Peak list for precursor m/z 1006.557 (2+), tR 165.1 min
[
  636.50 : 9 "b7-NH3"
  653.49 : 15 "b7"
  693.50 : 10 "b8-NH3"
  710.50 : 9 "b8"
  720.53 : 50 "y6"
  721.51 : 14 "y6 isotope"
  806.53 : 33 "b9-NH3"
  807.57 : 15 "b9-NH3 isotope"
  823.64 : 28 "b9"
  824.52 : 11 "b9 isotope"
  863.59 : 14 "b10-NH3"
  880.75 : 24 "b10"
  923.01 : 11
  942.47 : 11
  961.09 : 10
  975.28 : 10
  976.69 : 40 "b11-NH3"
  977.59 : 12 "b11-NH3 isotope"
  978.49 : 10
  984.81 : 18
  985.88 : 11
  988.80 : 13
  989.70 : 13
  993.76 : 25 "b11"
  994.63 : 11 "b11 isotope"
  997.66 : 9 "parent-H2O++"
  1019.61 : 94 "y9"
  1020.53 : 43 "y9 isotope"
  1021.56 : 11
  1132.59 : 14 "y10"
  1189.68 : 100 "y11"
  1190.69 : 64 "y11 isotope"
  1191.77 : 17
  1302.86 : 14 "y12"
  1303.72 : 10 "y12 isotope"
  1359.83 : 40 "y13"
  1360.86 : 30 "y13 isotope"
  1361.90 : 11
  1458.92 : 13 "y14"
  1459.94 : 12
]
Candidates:
* IAAANLVGIGLPSDPSELFK (0.90)
Calculated mass: 2011.0990 Da | Intensity explained: 83% | Order not fixed by the main ion series: I1-L6, P12-D14, P15-K20

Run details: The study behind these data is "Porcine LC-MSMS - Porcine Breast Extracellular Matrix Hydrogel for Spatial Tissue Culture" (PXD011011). The analysed material came from Sus scrofa domesticus. The sample: material: decellularized breast fatty tissue extracellular matrix. Peptides were produced with trypsin as the protease. Run on LTQ Orbitrap Elite. Expect fragment mass errors of up to 0.5 m/z.